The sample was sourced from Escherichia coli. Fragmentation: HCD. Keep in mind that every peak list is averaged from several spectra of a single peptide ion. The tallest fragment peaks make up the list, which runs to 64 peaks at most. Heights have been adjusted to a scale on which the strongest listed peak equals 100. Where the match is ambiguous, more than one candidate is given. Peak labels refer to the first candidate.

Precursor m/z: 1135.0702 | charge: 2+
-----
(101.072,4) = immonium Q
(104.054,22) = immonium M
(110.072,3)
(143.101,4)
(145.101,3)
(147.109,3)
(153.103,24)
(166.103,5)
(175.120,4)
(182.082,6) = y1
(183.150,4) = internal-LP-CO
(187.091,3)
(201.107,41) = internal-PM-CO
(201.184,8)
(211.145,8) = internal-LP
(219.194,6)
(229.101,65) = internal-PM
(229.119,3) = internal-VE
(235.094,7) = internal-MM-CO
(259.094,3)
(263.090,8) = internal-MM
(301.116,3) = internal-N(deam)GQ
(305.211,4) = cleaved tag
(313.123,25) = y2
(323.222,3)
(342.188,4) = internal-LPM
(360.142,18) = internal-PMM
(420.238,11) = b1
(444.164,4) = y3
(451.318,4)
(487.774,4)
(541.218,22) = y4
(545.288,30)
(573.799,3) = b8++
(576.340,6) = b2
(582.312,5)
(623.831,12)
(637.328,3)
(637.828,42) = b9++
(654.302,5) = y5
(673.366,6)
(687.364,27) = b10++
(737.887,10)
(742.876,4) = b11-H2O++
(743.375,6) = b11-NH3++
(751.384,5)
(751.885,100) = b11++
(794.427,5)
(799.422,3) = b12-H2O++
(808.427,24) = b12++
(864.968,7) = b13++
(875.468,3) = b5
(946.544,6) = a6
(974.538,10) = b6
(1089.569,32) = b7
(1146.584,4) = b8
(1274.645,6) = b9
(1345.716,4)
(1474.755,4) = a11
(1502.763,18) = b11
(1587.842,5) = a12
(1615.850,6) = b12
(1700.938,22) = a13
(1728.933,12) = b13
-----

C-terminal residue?
Y = tyrosine.

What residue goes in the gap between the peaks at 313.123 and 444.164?
It works out to 131.041, which fits methionine (M) (residue mass 131.040).

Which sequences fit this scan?
(itraq8)-DRPMAVN(deam)GQVEILPMMY (near certain)

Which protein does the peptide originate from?
Dihydrolipoyllysine-residue succinyltransferase component of 2-oxoglutarate dehydrogenase complex (sucB, P0AFG6), residues 353 to 369.

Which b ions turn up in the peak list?
b1, b2, b5, b6, b7, b8, b9, b10, b11, b12 and b13.

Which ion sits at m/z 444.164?
It is y3 at m/z 444.164: the last 3 residues (MMY), charge 1+.